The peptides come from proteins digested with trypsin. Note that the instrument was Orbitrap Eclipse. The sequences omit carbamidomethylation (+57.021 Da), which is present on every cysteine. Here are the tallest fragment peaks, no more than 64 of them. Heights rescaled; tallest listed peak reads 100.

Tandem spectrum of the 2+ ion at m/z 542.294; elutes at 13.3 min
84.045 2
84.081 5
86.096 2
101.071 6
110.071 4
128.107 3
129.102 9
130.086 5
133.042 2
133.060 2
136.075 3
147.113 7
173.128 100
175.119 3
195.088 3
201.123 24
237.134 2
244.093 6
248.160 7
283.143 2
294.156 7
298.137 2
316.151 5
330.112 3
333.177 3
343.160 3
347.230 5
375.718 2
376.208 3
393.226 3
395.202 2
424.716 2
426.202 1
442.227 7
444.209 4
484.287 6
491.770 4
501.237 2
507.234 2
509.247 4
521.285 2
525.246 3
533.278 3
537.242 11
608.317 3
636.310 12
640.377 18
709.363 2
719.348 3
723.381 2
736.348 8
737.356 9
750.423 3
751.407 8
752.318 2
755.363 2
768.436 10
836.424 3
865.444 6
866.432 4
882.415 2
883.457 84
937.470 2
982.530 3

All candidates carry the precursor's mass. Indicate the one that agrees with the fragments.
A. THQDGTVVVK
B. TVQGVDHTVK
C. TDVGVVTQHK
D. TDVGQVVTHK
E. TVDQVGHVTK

E, which is TVDQVGHVTK. In terms of matched b and y ions, the counts are 4 for A, 10 for B, 6 for C, 8 for D and 15 for E.

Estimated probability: 99%
Ion assignments:
| m/z | ion |
|---|---|
| 147.113 | y(1) |
| 248.160 | y(2) |
| 347.230 | y(3) |
| 484.287 | y(4) |
| 640.377 | y(6) |
| 768.436 | y(7) |
| 883.457 | y(8) |
| 982.530 | y(9) |
| 491.770 | y(9)²⁺ |
| 201.123 | b(2) |
| 316.151 | b(3) |
| 444.209 | b(4) |
| 737.356 | b(7) |
| 836.424 | b(8) |
| 937.470 | b(9) |
| 129.102 | y(1)-H2O |
| 130.086 | y(1)-NH3 |
| 750.423 | y(7)-H2O |
| 751.407 | y(7)-NH3 |
| 375.718 | y(7)-H2O²⁺ |
| 376.208 | y(7)-NH3²⁺ |
| 865.444 | y(8)-H2O |
| 866.432 | y(8)-NH3 |
| 298.137 | b(3)-H2O |
| 426.202 | b(4)-H2O |
| 719.348 | b(7)-H2O |
| 173.128 | a(2) |
| 709.363 | a(7) |
| 195.088 | internal GH |
| 237.134 | internal HV |
| 244.093 | internal DQ |
| 294.156 | internal VGH |
| 343.160 | internal VDQ |
| 393.226 | internal VGHV |
| 395.202 | internal GHVT |
| 442.227 | internal VDQV |
| 84.045 | imm Q-NH3 |
| 84.081 | imm K-NH3 |
| 101.071 | imm Q |
| 110.071 | imm H |